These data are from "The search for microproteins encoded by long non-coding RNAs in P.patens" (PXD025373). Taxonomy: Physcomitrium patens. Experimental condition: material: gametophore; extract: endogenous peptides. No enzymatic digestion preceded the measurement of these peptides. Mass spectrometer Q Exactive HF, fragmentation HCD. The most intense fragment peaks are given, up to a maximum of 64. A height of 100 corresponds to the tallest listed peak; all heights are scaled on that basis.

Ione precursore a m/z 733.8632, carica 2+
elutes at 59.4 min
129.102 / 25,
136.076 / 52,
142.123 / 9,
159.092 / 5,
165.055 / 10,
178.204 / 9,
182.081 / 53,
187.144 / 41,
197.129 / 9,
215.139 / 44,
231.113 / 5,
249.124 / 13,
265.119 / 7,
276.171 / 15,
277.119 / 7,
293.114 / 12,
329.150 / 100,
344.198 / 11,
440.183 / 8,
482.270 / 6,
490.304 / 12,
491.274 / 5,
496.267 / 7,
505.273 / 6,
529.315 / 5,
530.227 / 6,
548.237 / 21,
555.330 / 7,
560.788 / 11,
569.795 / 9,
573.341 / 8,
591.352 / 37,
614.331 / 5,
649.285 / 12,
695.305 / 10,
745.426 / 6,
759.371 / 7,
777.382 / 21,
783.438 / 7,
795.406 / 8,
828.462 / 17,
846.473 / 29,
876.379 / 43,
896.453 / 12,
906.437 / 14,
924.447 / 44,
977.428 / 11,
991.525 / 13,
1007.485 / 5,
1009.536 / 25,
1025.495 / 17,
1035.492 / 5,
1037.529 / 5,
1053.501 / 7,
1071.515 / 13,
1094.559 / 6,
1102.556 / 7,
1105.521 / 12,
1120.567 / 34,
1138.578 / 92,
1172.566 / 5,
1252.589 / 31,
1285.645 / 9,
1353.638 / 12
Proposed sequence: ITFKTPGTYEFY
Est. probability: 99%
Elemental formula: C72H99N13O20
Matched intensity: 74%
Bonds covered: 10 of 11
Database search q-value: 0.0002
Protein match: Plastocyanin, chloroplastic (PETE, Q9SXW9)
Residues: 141-152
Taxon: Physcomitrium patens
Neutral mass: 1465.712 Da
Order not shown by the fragments: P6-G7
Explained peaks: [(136.076, "immonium Y"), (182.081, "y1"), (187.144, "a2"), (197.129, "b2-H2O"), (215.139, "b2"), (231.113, "internal TF-H2O"), (249.124, "internal TF"), (265.119, "internal TY"), (276.171, "internal FK"), (277.119, "internal EF"), (293.114, "internal YE"), (329.150, "y2"), (344.198, "b3-H2O"), (440.183, "y3-H2O"), (490.304, "b4"), (496.267, "b9-H2O++"), (505.273, "b9++"), (548.237, "internal PGTYE"), (560.788, "b10-H2O++"), (569.795, "b10++"), (573.341, "b5-H2O"), (591.352, "b5"), (695.305, "internal PGTYEF"), (745.426, "b7"), (828.462, "b8-H2O"), (846.473, "b8"), (876.379, "y7"), (977.428, "y8"), (991.525, "b9-H2O"), (1009.536, "b9"), (1105.521, "y9"), (1120.567, "b10-H2O"), (1138.578, "b10"), (1252.589, "y10"), (1285.645, "b11"), (1353.638, "y11")]